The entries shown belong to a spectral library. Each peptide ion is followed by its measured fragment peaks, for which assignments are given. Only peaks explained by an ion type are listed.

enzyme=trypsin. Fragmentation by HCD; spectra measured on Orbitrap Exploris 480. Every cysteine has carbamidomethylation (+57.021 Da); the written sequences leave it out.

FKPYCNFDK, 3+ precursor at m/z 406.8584
120.08[999] imm. F
129.10[682] y_1-H2O+
130.09[129] y_1-NH3+
133.04[131] imm. C(cam)
136.08[135] imm. Y
147.11[182] y_1+
226.16[21] KP internal
233.13[185] PY-CO internal
234.13[27] NF-CO internal
244.13[30] y_2-H2O+
259.15[22] b_2-NH3+
261.13[86] PY internal
262.12[24] NF internal
262.14[178] y_2+
263.10[15] FD internal
275.08[39] CN internal
276.17[60] b_2+
324.10[14] YC internal
389.22[19] KPY internal
409.21[112] y_3+
421.16[49] PYC internal
422.15[19] CNF internal
463.69[17] y_7-NH3++
472.21[63] y_7++
506.23[53] y_4-NH3+
519.26[16] b_4-NH3+
523.25[95] y_4+
527.25[14] y_8-H2O++
527.74[43] y_8-NH3++
535.20[24] PYCN internal
536.25[38] y_8++
537.18[16] CNFD internal
549.25[12] KPYC internal
666.26[51] y_5-NH3+
682.27[11] PYCNF internal
683.29[80] y_5+
797.30[14] PYCNFD internal
810.36[13] b_6+
829.32[19] y_6-NH3+
846.35[91] y_6+
925.40[19] y_7-H2O+
926.38[41] y_7-NH3+
943.40[95] y_7+
Confidence in the match: secure

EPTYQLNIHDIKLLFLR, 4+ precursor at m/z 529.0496
136.08[999] imm. Y
175.12[146] y_1+
199.11[106] a_2+
200.14[92] LN-CO internal
209.09[522] b_2-H2O+
214.16[97] QL-CO internal
228.14[122] LN internal
237.13[775] TY-CO internal
242.15[73] QL internal
247.11[37] TY-H2O internal
251.15[45] IH internal
253.09[167] HD internal
265.12[127] TY internal
288.21[118] y_2+
292.13[165] YQ internal
310.14[177] b_3-H2O+
393.18[64] TYQ internal
395.27[140] y_6++
435.28[407] y_3+
451.82[128] y_7++
461.29[38] y_11+++
473.21[53] b_4-H2O+
480.22[81] NIHD internal
498.98[41] y_12+++
509.33[45] y_8++
509.83[46] y_8++ isotope
548.36[532] y_4+
577.86[615] y_9++
634.40[104] y_10++
661.45[574] y_5+
691.42[282] y_11++
747.97[384] y_12++
789.54[278] y_6+
802.99[64] y_13-H2O++
803.48[404] y_13-NH3++
812.00[94] y_13++
902.62[191] y_7+
1017.65[272] y_8+
1154.71[154] y_9+
Confidence in the match: secure

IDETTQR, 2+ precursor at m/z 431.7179
175.12[153] y_1+
201.12[223] a_2+
229.12[244] b_2+
245.08[37] DE internal
286.15[45] y_2-NH3+
303.18[54] y_2+
387.20[79] y_3-NH3+
404.23[95] y_3+
505.28[224] y_4+
616.31[126] y_5-H2O+
634.32[577] y_5+
731.34[94] y_6-H2O+
749.35[999] y_6+
Confidence in the match: secure

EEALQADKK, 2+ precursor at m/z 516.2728
129.10[667] y_1-H2O+
130.09[184] y_1-NH3+
147.11[336] y_1+
157.13[231] AL-CO internal
172.11[21] QA-CO internal
173.09[16] EA-CO internal
183.08[35] EA-H2O internal
185.13[139] AL internal
200.10[69] QA internal
201.09[64] EA internal
231.10[712] a_2+
241.08[440] b_2-H2O+
242.15[154] LQ internal
244.13[140] DK internal
257.20[119] y_2-H2O+
258.18[45] y_2-NH3+
259.09[497] b_2+
275.21[902] y_2+
286.17[39] y_5-H2O++
286.66[52] y_5-NH3++
295.17[34] y_5++
296.16[19] EAL-H2O internal
312.12[413] b_3-H2O+
313.19[180] ALQ internal
314.17[18] EAL internal
315.13[159] QAD internal
315.17[77] ADK internal
330.13[282] b_3+
351.71[137] y_6++
372.23[39] y_3-H2O+
378.72[31] y_7-NH3++
384.23[42] ALQA internal
387.23[164] y_7++
390.24[234] y_3+
415.22[20] a_4+
425.21[200] b_4-H2O+
428.22[81] LQAD internal
442.23[47] EALQ internal
442.75[77] y_8-H2O++
443.22[62] b_4+
443.26[66] y_4-H2O+
451.75[63] y_8++
461.27[681] y_4+
507.27[467] precursor-H2O++
553.27[41] b_5-H2O+
571.32[262] y_5-H2O+
572.31[556] y_5-NH3+
589.33[802] y_5+
624.30[29] b_6-H2O+
684.41[29] y_6-H2O+
685.40[24] y_6-NH3+
702.42[643] y_6+
755.45[48] y_7-H2O+
756.44[60] y_7-NH3+
773.46[999] y_7+
884.49[35] y_8-H2O+
885.43[49] b_8+
902.50[90] y_8+
Confidence in the match: secure